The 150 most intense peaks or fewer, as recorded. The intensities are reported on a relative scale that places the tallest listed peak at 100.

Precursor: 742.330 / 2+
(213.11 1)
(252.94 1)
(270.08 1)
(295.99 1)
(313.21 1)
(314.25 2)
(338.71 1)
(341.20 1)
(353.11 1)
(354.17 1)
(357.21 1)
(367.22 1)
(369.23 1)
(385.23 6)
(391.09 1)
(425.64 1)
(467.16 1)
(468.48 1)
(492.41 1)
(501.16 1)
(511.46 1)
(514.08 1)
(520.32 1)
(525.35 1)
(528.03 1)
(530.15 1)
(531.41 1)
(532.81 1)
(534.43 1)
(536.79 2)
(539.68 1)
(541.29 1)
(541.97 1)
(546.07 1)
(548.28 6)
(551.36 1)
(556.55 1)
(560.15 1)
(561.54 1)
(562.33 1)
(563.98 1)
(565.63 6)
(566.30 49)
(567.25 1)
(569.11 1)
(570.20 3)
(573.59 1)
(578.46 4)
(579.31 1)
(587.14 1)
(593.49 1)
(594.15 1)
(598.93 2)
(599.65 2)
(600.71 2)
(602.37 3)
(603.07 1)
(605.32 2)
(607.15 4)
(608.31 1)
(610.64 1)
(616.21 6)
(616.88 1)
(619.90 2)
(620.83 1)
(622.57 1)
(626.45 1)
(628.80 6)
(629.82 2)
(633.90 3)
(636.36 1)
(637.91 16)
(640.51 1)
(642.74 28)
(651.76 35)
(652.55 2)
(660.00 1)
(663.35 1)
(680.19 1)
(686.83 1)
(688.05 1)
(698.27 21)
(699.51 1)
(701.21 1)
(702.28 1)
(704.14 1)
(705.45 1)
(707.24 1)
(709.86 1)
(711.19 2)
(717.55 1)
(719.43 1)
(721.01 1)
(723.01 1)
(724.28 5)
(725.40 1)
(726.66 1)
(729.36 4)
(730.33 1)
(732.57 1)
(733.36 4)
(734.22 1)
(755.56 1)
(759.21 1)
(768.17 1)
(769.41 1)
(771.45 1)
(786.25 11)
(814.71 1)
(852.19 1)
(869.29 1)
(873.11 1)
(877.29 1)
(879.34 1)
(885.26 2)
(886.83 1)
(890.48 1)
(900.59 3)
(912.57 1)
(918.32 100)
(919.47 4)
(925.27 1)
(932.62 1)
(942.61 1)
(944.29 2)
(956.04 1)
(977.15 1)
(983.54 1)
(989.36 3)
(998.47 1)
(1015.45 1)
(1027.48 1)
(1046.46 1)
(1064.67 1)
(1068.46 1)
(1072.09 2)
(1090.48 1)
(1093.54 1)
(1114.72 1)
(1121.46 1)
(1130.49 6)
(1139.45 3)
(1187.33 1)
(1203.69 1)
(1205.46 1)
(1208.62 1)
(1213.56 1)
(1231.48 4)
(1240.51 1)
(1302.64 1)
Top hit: FGADHAVGYPDTAY
P(correct): 0.99
Modified residues: none
Theoretical neutral mass: 1482.6416 Da
Bond coverage: 6 of 13
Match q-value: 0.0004
Neutral mass: 1482.645 Da
Termini: one end was not made by the enzyme
Stretches of unproven order: F1-V7, P10-D11
Ion assignments:
- y5-H2O, 548.28
- y5, 566.30
- y5+i, 567.25
- b12^2, 616.21
- b13-H2O^2, 642.74
- b13^2, 651.76
- b7, 698.27
- y6, 729.36
- y6+i, 730.33
- p-H2O^2, 733.36
- y7, 786.25
- b9, 918.32
- b9+i, 919.47
- b11, 1130.49
- b12, 1231.48

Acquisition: Organisms in this study: Acetobacterium wieringae and Anaerotignum neopropionicum DSM 3847. Conditions of this sample: strain: Acetobacterium wieringae strain JM + Anaerotignum neopropionicum DSM 3847; material: cell pellet; treatment: carbon monoxide with 20 mM acetate; medium: basal medium with 1 mM formate, 0.1 g/L yeast extract, 20 mM acetate, CO/N2/CO2 (50:30:20) headspace; time: day 4; extract: SDS lysate, in-gel trypsin digest; fraction: gel slice 1. The protease used was trypsin. Run on LTQ Orbitrap, fragmented with CID. The fragment scans are low resolution (about ±0.5 m/z).